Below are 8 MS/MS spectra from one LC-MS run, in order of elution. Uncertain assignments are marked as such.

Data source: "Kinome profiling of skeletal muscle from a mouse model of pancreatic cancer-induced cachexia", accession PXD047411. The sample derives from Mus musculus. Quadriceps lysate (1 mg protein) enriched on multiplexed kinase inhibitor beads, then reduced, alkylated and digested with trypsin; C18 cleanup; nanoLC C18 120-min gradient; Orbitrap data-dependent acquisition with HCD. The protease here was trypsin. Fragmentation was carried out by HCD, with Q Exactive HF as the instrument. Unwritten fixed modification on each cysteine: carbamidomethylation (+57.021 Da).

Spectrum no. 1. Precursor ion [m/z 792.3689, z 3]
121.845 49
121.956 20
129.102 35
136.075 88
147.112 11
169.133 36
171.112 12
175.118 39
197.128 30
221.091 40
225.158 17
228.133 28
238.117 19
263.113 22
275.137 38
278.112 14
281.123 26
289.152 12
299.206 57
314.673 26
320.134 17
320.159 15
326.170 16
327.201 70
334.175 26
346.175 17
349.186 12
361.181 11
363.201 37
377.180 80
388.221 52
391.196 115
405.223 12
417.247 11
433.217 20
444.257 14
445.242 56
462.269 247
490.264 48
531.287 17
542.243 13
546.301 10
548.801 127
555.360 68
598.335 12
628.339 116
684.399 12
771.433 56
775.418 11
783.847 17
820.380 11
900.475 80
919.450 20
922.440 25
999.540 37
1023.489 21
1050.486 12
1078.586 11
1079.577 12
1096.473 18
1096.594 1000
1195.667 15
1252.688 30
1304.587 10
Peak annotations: y6 (628.339), imm. Y (136.075), y1 (175.118), y6^2 (314.673), y8 (922.440), y9 (1023.489), b8 (919.450), b15-18^2 (783.847), y5 (531.287), b9 (1050.486), y3 (361.181), b7 (820.380)
Potential peptides:
1) KDLYANN(deam)VMSGGTTMYPGIADR, low
2) KDLYAN(deam)NVMSGGTTMYPGIADR, very low
Same sequence; the site is what is uncertain.

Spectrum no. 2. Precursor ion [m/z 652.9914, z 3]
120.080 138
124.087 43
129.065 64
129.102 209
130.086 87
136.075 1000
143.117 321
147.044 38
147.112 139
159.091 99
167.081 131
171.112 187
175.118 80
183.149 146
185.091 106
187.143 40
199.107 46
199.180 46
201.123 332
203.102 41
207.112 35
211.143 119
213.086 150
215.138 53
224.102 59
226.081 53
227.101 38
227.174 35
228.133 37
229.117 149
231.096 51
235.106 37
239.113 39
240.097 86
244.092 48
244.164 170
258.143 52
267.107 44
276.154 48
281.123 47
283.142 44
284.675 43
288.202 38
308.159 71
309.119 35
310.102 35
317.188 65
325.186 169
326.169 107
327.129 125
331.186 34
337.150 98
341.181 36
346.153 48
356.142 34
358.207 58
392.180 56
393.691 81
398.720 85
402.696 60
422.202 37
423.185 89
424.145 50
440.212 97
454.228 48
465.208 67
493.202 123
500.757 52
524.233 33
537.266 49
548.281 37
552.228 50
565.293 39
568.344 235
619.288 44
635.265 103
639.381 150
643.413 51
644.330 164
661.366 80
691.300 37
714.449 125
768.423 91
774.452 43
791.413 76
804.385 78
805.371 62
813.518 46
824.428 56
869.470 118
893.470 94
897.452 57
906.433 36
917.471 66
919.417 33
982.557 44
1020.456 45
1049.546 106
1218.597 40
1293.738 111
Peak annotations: imm. Y (136.075), y1-18 (129.102), y1 (147.112), imm. W (159.091), y1-17 (130.086), y6 (805.371), y15^2 (897.452), b7 (824.428), y2-18 (258.143), y2 (276.154), y8 (1020.456), y5 (619.288), y7 (919.417)
Potential peptides:
1) YPIE(me)HGIITNWDDIEK, moderate

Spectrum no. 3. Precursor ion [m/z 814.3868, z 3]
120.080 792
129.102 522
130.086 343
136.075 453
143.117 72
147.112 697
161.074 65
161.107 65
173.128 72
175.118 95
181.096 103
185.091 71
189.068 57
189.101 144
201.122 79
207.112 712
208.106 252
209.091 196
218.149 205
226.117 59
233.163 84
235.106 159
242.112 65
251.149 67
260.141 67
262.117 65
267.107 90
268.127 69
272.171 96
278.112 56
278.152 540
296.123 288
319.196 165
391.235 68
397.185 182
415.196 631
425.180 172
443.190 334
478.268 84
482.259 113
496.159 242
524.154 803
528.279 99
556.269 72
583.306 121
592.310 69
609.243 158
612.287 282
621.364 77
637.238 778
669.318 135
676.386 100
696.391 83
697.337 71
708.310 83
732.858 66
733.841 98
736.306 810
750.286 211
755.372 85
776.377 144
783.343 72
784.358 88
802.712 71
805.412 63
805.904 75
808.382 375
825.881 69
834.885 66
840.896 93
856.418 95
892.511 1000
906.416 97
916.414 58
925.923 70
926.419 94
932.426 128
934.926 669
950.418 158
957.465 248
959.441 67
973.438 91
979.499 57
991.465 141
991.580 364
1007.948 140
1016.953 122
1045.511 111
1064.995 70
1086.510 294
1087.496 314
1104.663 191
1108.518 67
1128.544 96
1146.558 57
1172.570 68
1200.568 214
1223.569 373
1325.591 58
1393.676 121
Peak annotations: imm. F (120.080), internal SF-28 (207.112), y1 (147.112), y17^2 (934.926), y2 (278.152), y1-18 (129.102), imm. Y (136.075), prec-18^3 (808.382), y10 (1223.569), y1-17 (130.086), b4-17 (443.190), y9 (1086.510), b3-17 (296.123), y10^2 (612.287), b2-18 (208.106), y8 (957.465), b12-18 (1200.568), b2-17 (209.091), internal SF (235.106), y14^2 (776.377), y18^2 (991.465), b13-18^2 (669.318), b19-18^2 (1016.953), y12 (1393.676), b14-18^2 (733.841), y16^2 (906.416), y7 (856.418), y17-17^2 (926.419), y15^2 (840.896), b18-18^2 (973.438), internal HE (267.107), b15-18^2 (784.358), y6 (755.372), y4 (478.268), internal SI (201.122), b5-17 (556.269), internal SI-28 (173.128), y12^2 (697.337), internal PS (185.091), y19^2 (1064.995), y17-18^2 (925.923), y5 (592.310), y3 (391.235), y20^2 (1108.518), internal IH (251.149), y2-18 (260.141), y13^2 (732.858), b16-18^2 (834.885), internal GM-28 (161.074), b2 (226.117), b17-18^2 (916.414), internal GM (189.068), internal YN (278.112)
Potential peptides:
1) QPSFIGMESAGIHETTYNSIMK, very high
Modifications: none
Order not fixed by the main ion series: Q1-P2, G11-I12

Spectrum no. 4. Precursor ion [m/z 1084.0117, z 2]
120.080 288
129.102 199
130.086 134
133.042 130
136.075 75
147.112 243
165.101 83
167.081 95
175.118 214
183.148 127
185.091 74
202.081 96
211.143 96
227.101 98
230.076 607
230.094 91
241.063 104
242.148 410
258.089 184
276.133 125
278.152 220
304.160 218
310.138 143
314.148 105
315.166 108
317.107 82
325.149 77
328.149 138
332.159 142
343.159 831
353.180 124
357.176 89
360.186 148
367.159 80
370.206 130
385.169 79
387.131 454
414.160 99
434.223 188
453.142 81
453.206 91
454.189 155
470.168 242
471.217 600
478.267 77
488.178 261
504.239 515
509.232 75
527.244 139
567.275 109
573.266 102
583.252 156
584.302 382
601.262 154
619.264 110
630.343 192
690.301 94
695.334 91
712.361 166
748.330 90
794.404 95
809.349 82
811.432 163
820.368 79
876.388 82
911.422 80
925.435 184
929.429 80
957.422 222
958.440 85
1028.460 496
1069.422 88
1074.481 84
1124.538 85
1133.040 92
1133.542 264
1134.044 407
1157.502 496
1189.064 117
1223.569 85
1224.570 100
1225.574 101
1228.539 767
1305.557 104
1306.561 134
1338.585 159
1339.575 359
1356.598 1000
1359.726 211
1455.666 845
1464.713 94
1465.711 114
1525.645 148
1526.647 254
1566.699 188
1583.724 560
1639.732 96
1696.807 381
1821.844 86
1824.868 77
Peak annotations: y13 (1356.598), y14 (1455.666), b3 (343.159), y12 (1228.539), b2 (230.076), b4 (471.217), y15 (1583.724), y4 (504.239), y11 (1157.502), y10 (1028.460), internal LQ (242.148), b5 (584.302), y16 (1696.807), y13-17 (1339.575), y9 (957.422), y2 (304.160), y1 (175.118), y15-17 (1566.699), b6 (712.361), b7 (811.432), y13-18 (1338.585), b4-17 (454.189), internal QLQ (370.206), y5 (619.264), b5-17 (567.275), a3 (315.166), a2 (202.081), b7-17 (794.404), y6 (690.301), b6-17 (695.334), b4-18 (453.206), internal DLQ (357.176), y17 (1824.868), b3-18 (325.149)
Potential peptides:
1) NDLQLQVQAEAD(-h2o)GLADAEER, moderate

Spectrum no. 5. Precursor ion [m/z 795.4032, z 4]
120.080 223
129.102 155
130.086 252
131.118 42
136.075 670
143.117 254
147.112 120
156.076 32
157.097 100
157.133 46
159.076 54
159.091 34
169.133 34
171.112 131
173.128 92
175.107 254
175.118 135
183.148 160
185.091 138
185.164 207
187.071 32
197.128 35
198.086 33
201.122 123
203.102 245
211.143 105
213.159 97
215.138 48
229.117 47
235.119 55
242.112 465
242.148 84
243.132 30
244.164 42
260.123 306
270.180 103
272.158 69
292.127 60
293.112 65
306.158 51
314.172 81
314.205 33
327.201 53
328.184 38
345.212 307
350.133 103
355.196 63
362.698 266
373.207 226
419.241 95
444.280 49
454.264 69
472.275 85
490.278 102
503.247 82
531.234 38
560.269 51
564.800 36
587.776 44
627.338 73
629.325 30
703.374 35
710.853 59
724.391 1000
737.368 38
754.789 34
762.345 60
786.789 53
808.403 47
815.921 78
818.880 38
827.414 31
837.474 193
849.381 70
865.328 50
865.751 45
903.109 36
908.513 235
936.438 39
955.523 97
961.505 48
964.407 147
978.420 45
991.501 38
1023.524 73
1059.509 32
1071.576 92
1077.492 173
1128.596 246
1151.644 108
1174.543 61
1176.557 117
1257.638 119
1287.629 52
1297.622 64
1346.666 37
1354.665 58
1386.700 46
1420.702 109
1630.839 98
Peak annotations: y6 (724.391), imm. Y (136.075), b3-18 (242.112), a4 (345.212), b3 (260.123), y6^2 (362.698), internal GI-28 (143.117), a2 (175.107), y10 (1128.596), b2 (203.102), y8 (908.513), b4 (373.207), internal IV-28 (185.164), y7 (837.474), internal PI-28 (183.148), internal GV-28 (129.102), b2-18 (185.091), y1 (175.118), internal GI (171.112), internal VT (201.122), y11 (1257.638), y12 (1420.702), internal PI (211.143), internal YEG (350.133), internal GIV (270.180), y4 (490.278), internal GV (157.097), y14 (1630.839), internal IV (213.159), y3 (419.241), y9 (1071.576), internal VT-28 (173.128), b5 (472.275), internal PIYE (503.247), y5^2 (314.172), y14^2 (815.921), y5 (627.338), internal TGI (272.158), b5-18 (454.264), internal YE (293.112), y24^2 (1297.622), b4-18 (355.196), internal GYA (292.127), y12^2 (710.853), internal PH (235.119), internal TG (159.076), internal PIYEG (560.269), y2 (306.158), a5 (444.280), internal LD (229.117), internal VLD (328.184), y10^2 (564.800), y25^3 (903.109), internal VP (197.128), internal VP-28 (169.133), internal EG (187.071), y11^2 (629.325)
Potential peptides:
1) TTGIVLDSGD(-h2o)GVTHNVPIYEGYALPHAIMR, very low
2) TTGIVLD(-h2o)SGDGVTHNVPIYEGYALPHAIMR, very low
3) TTGIVLDSGDGVT(-h2o)HNVPIYEGYALPHAIMR, very low
4) TTGIVLDS(-h2o)GDGVTHNVPIYEGYALPHAIMR, very low
Same sequence; the site is what is uncertain.

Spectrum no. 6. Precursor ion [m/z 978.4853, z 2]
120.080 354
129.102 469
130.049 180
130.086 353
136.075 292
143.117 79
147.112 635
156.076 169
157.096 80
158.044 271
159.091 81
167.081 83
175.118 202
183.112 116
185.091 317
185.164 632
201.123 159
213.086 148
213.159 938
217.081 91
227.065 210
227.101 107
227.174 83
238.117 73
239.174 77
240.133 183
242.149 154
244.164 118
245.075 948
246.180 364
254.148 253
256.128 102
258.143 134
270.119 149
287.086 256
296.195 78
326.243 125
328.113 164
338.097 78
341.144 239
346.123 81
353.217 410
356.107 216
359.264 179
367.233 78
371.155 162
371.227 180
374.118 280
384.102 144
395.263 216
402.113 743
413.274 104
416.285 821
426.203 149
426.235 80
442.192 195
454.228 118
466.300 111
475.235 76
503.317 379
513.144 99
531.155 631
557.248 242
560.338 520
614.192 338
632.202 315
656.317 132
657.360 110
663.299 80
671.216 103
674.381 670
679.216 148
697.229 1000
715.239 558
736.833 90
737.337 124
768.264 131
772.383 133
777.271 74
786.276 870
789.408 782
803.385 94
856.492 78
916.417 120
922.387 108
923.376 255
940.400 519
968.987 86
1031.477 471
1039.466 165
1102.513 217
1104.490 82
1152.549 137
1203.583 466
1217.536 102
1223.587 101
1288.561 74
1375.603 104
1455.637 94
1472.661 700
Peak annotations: b2 (213.159), y14 (1472.661), a2 (185.164), y9 (1031.477), imm. F (120.080), y5 (557.248), y10 (1102.513), b4-18 (395.263), internal PSADA (442.192), y1 (156.076), internal PSAD (371.155), y2 (270.119), y6 (656.317), b3 (326.243), y14^2+i (737.337), b5-18 (466.300), b4 (413.274), y13 (1375.603), internal SAP (256.128), y11 (1217.536), y14-17 (1455.637), y7 (803.385), y14^2 (736.833), internal PMFVMG (663.299), internal PMFV (475.235), internal SAP-18 (238.117)
Potential peptides:
1) VIISAPSADAPMFVMGVNH, very high
Modifications: none
Order not fixed by the main ion series: V1-I2, S7-A8, P11-M12, M15-V17

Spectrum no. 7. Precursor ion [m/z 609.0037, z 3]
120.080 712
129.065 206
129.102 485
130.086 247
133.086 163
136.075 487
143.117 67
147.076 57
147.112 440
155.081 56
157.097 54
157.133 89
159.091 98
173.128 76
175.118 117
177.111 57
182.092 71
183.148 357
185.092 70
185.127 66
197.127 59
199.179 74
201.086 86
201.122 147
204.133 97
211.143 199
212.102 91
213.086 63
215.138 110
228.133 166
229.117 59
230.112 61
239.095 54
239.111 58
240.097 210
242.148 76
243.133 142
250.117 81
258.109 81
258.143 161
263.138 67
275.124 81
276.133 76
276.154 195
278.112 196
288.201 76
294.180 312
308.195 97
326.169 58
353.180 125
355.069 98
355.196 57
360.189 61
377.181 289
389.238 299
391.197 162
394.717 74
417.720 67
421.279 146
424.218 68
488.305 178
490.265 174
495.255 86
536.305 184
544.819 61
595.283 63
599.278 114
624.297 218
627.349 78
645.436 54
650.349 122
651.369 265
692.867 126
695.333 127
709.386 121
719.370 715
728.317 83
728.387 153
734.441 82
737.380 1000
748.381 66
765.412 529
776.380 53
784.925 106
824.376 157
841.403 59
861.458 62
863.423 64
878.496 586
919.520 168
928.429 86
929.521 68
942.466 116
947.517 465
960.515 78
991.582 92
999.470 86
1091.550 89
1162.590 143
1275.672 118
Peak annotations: b8 (737.380), b8-18 (719.370), y7 (878.496), y6 (765.412), imm. Y (136.075), y1-18 (129.102), b10 (947.517), y1 (147.112), internal PL-28 (183.148), y3 (389.238), internal NYV (377.181), y5 (651.369), y1-17 (130.086), internal PL (211.143), internal NY (278.112), y2 (276.154), b5 (536.305), y4 (488.305), internal INYV (490.265), a10 (919.520), internal IN (228.133), internal INY (391.197), y2-18 (258.143), internal ID-28 (201.122), b4 (421.279), internal IE (243.133), b7 (650.349), a8 (709.386), internal IE-28 (215.138), b3 (308.195), y8 (991.582), internal NY-28 (250.117), internal SP (185.092), internal YV (263.138), y6-17 (748.381), y9^2 (544.819), internal ID (229.117), internal GSPI (355.196), internal SP-28 (157.097)
Potential peptides:
1) PPLIDGGSPIINYVIEK, very high
Modifications: none
Order not fixed by the main ion series: P1-L3

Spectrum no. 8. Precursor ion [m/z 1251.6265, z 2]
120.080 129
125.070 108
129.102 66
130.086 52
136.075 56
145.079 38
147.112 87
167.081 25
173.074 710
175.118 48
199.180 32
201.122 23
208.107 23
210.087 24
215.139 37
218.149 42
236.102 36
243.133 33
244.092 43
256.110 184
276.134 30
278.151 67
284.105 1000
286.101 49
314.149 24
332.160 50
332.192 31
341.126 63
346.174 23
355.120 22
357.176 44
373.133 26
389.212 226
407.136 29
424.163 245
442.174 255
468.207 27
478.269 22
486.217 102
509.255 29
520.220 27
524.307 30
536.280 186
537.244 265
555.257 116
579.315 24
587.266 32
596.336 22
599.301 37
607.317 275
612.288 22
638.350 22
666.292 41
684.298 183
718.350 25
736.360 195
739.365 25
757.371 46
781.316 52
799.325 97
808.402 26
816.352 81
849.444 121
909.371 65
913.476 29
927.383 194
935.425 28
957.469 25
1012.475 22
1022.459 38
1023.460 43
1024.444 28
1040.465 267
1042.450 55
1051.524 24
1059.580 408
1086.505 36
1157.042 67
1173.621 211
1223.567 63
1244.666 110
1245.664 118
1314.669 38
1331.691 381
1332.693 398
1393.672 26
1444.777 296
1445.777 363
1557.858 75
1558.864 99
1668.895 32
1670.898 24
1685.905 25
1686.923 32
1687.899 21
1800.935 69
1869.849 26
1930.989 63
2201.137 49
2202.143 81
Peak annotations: y10 (1059.580), y6 (607.317), y4 (389.212), y11 (1173.621), y7 (736.360), y5 (536.280), imm. F (120.080), y8 (849.444), y12+i (1245.664), y12 (1244.666), internal LEDQ (486.217), y1 (147.112), y1-18 (129.102), y1-17 (130.086), internal DQI (357.176), y2 (218.149), y3 (332.192), internal PLLEA (524.307), internal AFG (276.134), internal EDQ (373.133), y7-18 (718.350), y2-17 (201.122), internal EDQ-18 (355.120)
Potential peptides:
1) MQ(deam)GTLEDQIIQANPLLEAFGNAK, low
2) MQGTLEDQIIQ(deam)ANPLLEAFGNAK, very low
3) MQGTLEDQ(deam)IIQANPLLEAFGNAK, very low
4) MQGTLEDQIIQANPLLEAFGNAK isolated at M+1, very low
Deamidation and a 13C precursor both add about 1 Da.